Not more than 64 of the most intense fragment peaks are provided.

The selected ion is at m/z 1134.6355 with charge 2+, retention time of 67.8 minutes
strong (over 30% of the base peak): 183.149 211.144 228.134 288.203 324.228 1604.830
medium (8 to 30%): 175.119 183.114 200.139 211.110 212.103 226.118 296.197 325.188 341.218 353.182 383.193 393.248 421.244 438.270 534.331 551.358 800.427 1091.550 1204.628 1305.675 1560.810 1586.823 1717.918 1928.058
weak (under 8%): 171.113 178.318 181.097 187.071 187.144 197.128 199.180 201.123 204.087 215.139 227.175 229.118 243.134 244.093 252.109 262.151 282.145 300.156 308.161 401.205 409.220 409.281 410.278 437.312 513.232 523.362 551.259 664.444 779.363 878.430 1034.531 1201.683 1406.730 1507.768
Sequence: LNLPILPTTTIGSFPQTADLR
Estimated probability: 0.99
Chemical formula: C103H170N26O31; Monoisotopic mass: 2267.2525 Da; Precursor mass error: +1.7 ppm; Explained intensity: 84%; Bonds covered: 14 of 20; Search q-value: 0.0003; Measured neutral mass: 2267.256 Da; Order not fixed by the main ion series: L1-N2, S13-F14, P15-D19
Annotation: internal IG 171.113, y1 175.119, internal LP-CO 183.149, internal AD 187.071, internal TI-CO 187.144, internal TI-H2O 197.128, internal IL-CO 199.180, a2 200.139, internal DL-CO 201.123, b2-NH3 211.110, internal LP 211.144, internal TI 215.139, internal PQ 226.118, internal IL 227.175, b2 228.134, internal DL 229.118, internal PTT-H2O 282.145, y2 288.203, internal PTT 300.156, internal LPI 324.228, internal NLP 325.188, b3 341.218, internal PTTT 401.205, a4 410.278, b4-NH3 421.244, internal LPIL 437.312, b4 438.270, internal PQTAD 513.232, a5 523.362, b5-NH3 534.331, b5 551.358, b6 664.444, y7 800.427, y9 1034.531, y10 1091.550, y11 1204.628, y12 1305.675, y13 1406.730, y14 1507.768, y15-H2O 1586.823, y15 1604.830, y16 1717.918, y18 1928.058

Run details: Protease: trypsin. Precursors were fragmented using HCD.